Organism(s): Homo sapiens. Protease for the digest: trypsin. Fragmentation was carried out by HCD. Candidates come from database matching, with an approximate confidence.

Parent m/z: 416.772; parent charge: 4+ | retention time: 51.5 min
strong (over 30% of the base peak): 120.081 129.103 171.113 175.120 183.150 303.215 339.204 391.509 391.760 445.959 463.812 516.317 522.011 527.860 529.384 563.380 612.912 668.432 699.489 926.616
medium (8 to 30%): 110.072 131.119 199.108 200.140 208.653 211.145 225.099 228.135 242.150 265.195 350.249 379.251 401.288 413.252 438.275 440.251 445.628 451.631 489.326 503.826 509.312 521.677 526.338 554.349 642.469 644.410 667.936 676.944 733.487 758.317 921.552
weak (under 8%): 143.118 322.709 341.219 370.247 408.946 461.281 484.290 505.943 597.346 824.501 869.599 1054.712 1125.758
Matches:
1) TPLQVAKGGLGLILKR 0.99
Chemical formula: C76H138N22O19
Calculated mass: 1663.0509 Da
Intensity explained: 70%
Bonds covered: 14 of 15
Protein: 26S proteasome non-ATPase regulatory subunit 10 (PSMD10, O75832)
Position in protein: 207-222
Organism: Homo sapiens
Observed mass: 1663.059 Da
Order taken from the database: G9-L10
Fragment annotation: 171.113 is a2, 175.120 is y1, 183.150 is internal PL-CO, 199.108 is b2, 200.140 is y3-NH3++, 208.653 is y3++, 211.145 is internal PL, 228.135 is internal QV, 242.150 is internal LQ, 265.195 is y4++, 303.215 is y2, 339.204 is internal PLQ, 341.219 is internal LQV, 350.249 is y6++, 391.509 is y15++++, 391.760 is y15++++ isotope, 408.946 is y12+++, 438.275 is internal PLQV, 440.251 is b4, 451.631 is y13+++, 463.812 is y9++, 489.326 is y14+++, 509.312 is internal PLQVA, 521.677 is y15+++, 522.011 is y15+++ isotope, 527.860 is y10++, 529.384 is y4, 563.380 is y11++, 612.912 is y12++, 642.469 is y5, 668.432 is y13-NH3++, 676.944 is y13++, 699.489 is y6, 733.487 is y14++, 869.599 is y8, 926.616 is y9, 1054.712 is y10, 1125.758 is y11